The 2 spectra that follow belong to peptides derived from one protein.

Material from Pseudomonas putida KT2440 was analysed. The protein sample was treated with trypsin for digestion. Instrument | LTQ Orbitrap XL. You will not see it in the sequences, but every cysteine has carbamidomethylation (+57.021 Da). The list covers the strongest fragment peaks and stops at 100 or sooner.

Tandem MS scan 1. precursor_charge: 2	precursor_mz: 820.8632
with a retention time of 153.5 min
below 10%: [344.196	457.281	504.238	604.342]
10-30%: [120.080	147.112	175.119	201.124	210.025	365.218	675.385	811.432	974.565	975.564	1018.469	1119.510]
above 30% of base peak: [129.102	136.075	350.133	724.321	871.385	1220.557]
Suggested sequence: GEYATTFFGYGENGK
Confidence: 99%
Fragment matches: 120.080 -> imm. F; 129.102 -> y1-H2O; 136.075 -> imm. Y; 147.112 -> y1; 350.133 -> b3; 504.238 -> y5; 724.321 -> y7; 871.385 -> y8; 1018.469 -> y9; 1119.510 -> y10; 1220.557 -> y11

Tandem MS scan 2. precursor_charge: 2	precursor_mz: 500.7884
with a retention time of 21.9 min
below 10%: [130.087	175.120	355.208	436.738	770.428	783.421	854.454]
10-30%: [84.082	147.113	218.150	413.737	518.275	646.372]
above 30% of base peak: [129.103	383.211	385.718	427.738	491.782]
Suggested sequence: FVRDKHAK
Confidence: 99%
Fragment matches: 84.082 -> imm. K-NH3; 129.103 -> y1-H2O; 130.087 -> y1-NH3; 147.113 -> y1; 218.150 -> y2; 355.208 -> y3; 383.211 -> b6-H2O^2; 427.738 -> b7^2; 491.782 -> p-H2O^2; 518.275 -> b4; 646.372 -> b5; 783.421 -> b6; 854.454 -> b7

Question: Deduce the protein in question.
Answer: Carbamoyltransferase (PP_4944, Q88D83).

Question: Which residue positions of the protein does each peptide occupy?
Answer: FVRDKHAK (35-42), GEYATTFFGYGENGK (161-175).

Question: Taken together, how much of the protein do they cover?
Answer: Covered residues: 23/585 (4%).